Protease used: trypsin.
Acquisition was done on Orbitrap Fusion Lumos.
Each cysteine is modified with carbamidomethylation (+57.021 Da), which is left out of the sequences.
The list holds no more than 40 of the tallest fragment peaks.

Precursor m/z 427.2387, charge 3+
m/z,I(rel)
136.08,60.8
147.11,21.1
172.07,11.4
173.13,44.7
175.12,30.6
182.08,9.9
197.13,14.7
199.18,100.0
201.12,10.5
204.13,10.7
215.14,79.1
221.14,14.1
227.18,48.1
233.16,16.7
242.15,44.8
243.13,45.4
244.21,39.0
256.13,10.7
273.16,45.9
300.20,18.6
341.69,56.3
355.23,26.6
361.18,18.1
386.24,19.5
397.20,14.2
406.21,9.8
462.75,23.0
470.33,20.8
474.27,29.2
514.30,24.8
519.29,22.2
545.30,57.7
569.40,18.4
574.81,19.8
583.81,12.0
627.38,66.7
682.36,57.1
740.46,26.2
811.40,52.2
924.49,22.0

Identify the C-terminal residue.
Arginine (R).

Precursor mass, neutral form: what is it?
1278.694 Da, obtained as 3 × (m/z − 1.00728).

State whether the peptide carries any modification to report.
No, nothing to report.

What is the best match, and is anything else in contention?
IELLEHALGER (secure, 99%)

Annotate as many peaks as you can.
175.12 (y1); 199.18 (int. LL-CO); 215.14 (a2); 227.18 (int. LL); 242.15 (int. ALG); 243.13 (b2); 273.16 (y5++); 341.69 (y6++); 361.18 (y3); 397.20 (y7-H2O++); 406.21 (y7++); 462.75 (y8++); 474.27 (y4); 519.29 (y9++); 545.30 (y5); 574.81 (y10-H2O++); 583.81 (y10++); 682.36 (y6); 811.40 (y7); 924.49 (y8)